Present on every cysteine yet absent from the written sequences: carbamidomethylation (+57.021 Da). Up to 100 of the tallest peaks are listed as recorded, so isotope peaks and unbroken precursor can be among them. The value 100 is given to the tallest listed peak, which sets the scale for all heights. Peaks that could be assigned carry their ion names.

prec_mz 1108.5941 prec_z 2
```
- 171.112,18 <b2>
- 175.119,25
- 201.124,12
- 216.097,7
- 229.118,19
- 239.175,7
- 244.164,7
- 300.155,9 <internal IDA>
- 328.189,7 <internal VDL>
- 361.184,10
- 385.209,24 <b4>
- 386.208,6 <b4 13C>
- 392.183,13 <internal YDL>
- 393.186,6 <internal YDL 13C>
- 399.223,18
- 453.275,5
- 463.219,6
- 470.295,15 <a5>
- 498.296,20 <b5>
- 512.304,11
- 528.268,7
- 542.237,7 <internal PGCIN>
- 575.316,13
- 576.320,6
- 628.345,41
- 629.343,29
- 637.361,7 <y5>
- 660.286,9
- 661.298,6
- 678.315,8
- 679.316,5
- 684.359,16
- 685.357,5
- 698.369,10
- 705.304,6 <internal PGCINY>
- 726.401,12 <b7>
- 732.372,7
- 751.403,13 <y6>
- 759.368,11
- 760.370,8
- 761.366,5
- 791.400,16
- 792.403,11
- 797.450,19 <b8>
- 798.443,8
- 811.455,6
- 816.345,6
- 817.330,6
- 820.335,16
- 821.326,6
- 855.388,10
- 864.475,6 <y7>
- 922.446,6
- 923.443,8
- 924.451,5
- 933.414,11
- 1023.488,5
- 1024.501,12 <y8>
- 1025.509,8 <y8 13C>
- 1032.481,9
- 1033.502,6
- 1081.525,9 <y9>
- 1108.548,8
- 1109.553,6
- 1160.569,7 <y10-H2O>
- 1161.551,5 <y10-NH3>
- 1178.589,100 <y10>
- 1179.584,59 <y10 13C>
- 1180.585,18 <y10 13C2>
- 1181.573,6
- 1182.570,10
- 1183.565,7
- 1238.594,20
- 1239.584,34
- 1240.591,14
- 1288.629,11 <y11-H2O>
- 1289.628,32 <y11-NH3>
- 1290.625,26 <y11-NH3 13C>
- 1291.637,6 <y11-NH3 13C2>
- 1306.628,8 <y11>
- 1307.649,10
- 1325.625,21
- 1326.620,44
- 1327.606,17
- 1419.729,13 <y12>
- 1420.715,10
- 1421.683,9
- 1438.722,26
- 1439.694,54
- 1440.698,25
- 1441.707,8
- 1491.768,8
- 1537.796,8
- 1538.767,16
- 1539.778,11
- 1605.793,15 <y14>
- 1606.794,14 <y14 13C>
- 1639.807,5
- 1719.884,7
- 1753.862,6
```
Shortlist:
  AVVDLIDAIQPGCINYDLVK, 0.90
Modifications: only the fixed ones
Chemical formula: C99H162N24O31S
Monoisotopic mass: 2215.1559 Da
Precursor mass error: +8.0 ppm
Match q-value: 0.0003
From protein: Plastin-3 (PLS3, P13797)
Termini: one end was not made by the enzyme
Order not fixed by the main ion series: A1-V2, V3-D4, Y16-K20

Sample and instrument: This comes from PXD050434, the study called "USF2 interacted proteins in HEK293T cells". Origin (species): Homo sapiens. Cleavage enzyme: trypsin. Fragmentation: HCD; instrument: Orbitrap Exploris 240.